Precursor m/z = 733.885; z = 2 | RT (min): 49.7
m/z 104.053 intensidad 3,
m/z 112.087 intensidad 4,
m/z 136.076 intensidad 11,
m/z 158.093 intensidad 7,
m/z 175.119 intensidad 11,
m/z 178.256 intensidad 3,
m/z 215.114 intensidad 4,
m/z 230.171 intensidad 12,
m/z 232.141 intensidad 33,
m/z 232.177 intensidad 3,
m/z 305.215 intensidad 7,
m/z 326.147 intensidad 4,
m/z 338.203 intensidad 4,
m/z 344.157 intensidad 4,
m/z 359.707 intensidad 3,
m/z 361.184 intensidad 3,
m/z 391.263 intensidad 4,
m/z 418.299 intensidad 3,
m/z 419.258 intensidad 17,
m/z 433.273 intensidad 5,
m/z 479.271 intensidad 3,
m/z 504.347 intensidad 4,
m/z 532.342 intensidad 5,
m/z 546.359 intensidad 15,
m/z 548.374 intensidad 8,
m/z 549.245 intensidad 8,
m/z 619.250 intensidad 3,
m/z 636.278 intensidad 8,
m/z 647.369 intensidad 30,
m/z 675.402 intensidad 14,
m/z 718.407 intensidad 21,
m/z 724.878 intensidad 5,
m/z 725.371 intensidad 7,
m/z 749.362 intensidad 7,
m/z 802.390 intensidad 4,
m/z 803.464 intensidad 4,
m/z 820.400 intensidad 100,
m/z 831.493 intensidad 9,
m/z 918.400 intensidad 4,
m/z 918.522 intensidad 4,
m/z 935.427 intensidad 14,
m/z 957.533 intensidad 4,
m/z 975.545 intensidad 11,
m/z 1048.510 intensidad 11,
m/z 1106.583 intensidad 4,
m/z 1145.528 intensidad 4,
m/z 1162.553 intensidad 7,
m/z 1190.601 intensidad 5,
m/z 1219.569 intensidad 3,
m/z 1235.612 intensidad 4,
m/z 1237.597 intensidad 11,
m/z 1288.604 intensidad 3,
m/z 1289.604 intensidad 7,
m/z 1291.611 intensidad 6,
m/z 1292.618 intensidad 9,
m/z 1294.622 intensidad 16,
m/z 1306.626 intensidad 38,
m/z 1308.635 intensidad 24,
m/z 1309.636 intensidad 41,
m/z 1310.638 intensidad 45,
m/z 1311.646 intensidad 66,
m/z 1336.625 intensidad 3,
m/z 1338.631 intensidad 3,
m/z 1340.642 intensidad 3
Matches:
#1 (+304.21)-NIDALSGMEGR (prob. 0.99)
Calculated monoisotopic mass: 1465.7520 Da; Matched intensity: 48%; Cleavages seen: 10 of 10; Protein: Troponin I, cardiac muscle (Tnni3, P48787); Protein's organism: Mus musculus; Measured neutral mass: 1465.755 Da
Assignments:
- 820.40: y8
- 232.14: y2
- 647.37: b3
- 718.41: b4
- 419.26: b1
- 935.43: y9
- 175.12: y1
- 975.55: b7
- 1048.51: y10
- 831.49: b5
- 636.28: y6
- 549.25: y5
- 305.22: cleaved tag
- 158.09: y1-NH3
- 725.37: parent-NH3++
- 749.36: y7
- 532.34: b2
- 724.88: parent-H2O++
- 504.35: a2
- 918.52: b6
- 215.11: y2-NH3
- 1106.58: b8
- 344.16: y3-NH3
- 957.53: b7-H2O
- 391.26: a1
- 802.39: y8-H2O
- 918.40: y9-NH3
- 112.09: immonium R-NH3
- 361.18: y3
- 619.25: y6-NH3
- 104.05: immonium M

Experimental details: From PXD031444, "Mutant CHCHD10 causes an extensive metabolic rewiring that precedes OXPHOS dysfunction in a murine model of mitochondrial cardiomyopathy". The sample is from Mus musculus. Digestion: trypsin. Fragment spectra were generated by HCD and measured on Orbitrap Fusion Lumos.